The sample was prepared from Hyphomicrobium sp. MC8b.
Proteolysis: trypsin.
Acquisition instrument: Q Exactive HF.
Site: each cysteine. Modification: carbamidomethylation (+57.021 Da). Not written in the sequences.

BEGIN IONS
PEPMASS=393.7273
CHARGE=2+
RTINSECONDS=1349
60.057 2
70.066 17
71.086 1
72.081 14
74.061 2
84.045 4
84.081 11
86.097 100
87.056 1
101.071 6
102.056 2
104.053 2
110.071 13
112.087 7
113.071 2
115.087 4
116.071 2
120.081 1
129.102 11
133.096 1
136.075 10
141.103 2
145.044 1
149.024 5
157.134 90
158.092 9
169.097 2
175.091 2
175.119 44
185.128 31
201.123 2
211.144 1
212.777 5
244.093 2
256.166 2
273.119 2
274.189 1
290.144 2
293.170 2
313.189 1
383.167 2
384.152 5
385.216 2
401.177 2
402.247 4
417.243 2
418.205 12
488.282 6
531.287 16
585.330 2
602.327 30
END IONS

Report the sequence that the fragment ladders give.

The precursor appears at m/z 393.7273 with charge 2+; its neutral mass is 785.440 Da.

With water plus a proton (19.018) as the starting point, the y ladder from the C-terminus reads:
y1 175.119: +156.101 = R
y2 290.144: +115.025 = D
y3 418.205: +128.061 = Q
y4 531.287: +113.082 = L/I
y5 602.327: +71.040 = A
From: last y ion; to: whole peptide (MH+); difference: 184.12 = a gap consistent with A + L/I

b series, read from the N-terminus, beginning at a proton (1.007):
b2 185.128: +184.121 = a gap consistent with A + L/I
b3 256.166: +71.038 = A

Partial sequence: [gap 184.121]ALQDR. Mass does not tell L from I, so L stands for either.

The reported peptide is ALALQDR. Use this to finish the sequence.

The gap of 184.121 is AL, calculated 184.121.
The peptide's calculated mass is 785.440 Da.

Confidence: good, 95%
Peaks accounted for:
  84.045 Q-17 immonium
  86.097 L/I immonium
  101.071 Q immonium
  112.087 R-17 immonium
  157.134 a2
  158.092 y1-17
  175.119 y1
  185.128 b2
  244.093 int. QD
  256.166 b3
  273.119 y2-17
  290.144 y2
  313.189 int. ALQ
  385.216 parent-17^2
  401.177 y3-17
  418.205 y3
  531.287 y4
  602.327 y5